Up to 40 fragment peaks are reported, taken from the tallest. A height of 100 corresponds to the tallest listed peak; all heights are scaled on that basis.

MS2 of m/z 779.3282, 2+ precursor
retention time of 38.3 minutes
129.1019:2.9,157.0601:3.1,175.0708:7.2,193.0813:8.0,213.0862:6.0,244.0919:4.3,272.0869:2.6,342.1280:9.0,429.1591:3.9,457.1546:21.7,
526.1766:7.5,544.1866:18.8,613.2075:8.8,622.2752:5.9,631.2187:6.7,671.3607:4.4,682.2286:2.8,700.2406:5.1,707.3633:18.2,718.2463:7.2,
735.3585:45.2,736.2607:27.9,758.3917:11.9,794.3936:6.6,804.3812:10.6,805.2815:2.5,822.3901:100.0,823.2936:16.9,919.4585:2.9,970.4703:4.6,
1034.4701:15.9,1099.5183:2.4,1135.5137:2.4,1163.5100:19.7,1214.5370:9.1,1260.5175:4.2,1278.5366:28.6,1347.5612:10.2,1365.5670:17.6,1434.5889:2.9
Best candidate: M[Oxidation]GRFNISPDEDSSS, 0.99
Mods: oxidation on M1 | Chemical formula: C62H96N18O27S | Theoretical neutral mass: 1556.6413 Da | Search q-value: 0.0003 | Source protein: Sodium-coupled neutral amino acid symporter 2 (SLC38A2, A2VE31) | Residues whose order the peaks leave open: M1-N5, P8-D9
Peak annotations: 822.3901: b(7) | 735.3585: b(6) | 1278.5366: b(11) | 736.2607: y(7) | 457.1546: PDED internal | 1163.5100: b(10) | 544.1866: PDEDS internal | 707.3633: a(6) | 1365.5670: b(12) | 823.2936: y(8) | 1034.4701: b(9) | 758.3917: b(7)-CH4SO | 804.3812: b(7)-H2O | 1347.5612: b(12)-H2O | 1214.5370: b(11)-CH4SO | 342.1280: PDE internal | 193.0813: y(2) | 175.0708: y(2)-H2O | 718.2463: y(7)-H2O | 631.2187: PDEDSS internal | 794.3936: a(7) | 213.0862: PD internal | 622.2752: b(5) | 970.4703: b(9)-CH4SO | 671.3607: b(6)-CH4SO | 1260.5175: b(11)-H2O | 429.1591: SPDE internal | 1434.5889: b(13)-H2O | 805.2815: y(8)-H2O | 1099.5183: b(10)-CH4SO | 1135.5137: a(10)

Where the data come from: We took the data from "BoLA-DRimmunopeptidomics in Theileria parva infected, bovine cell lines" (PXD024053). The material is from Bos taurus. No enzymatic digestion preceded the measurement of these peptides.